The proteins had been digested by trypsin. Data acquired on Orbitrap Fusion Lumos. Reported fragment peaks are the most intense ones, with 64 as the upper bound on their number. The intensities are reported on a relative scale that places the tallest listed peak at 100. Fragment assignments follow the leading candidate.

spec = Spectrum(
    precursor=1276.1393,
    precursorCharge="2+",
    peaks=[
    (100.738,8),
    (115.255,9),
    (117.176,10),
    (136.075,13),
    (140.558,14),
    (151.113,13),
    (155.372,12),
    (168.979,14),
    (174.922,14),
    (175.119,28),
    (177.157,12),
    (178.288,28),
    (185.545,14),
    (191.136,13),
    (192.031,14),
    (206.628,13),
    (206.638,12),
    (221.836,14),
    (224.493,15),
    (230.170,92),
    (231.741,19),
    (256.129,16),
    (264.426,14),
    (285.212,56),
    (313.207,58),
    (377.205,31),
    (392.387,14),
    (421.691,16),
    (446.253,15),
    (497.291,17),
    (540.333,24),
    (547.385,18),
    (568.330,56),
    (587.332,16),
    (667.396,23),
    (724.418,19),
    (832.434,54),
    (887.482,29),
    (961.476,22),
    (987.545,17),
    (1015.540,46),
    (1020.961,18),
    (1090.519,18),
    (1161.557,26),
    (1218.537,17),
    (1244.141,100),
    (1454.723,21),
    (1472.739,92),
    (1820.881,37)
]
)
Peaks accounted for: y1+ at 175.119; y7+ at 832.434; y8+ at 961.476; y9+ at 1090.519; y10+ at 1161.557; y13+ at 1472.739; y16+ at 1820.881; b1+ at 377.205; y13-H2O+ at 1454.723; b3-CH4SO+ at 497.291; b4-CH4SO+ at 568.330; b5-CH4SO+ at 667.396; b6-CH4SO+ at 724.418; b7-CH4SO+ at 887.482; b8-CH4SO+ at 1015.540; p-CH4SO++ at 1244.141; int PSA at 256.129; Y immonium at 136.075; cleaved tag at 230.170
Candidate peptides:
  [TMT6plex]-M[Oxidation]PSAVGYQPTLAEEMGVLQER, very likely
Theoretical neutral mass: 2550.2661 Da
Error: -0.8 ppm
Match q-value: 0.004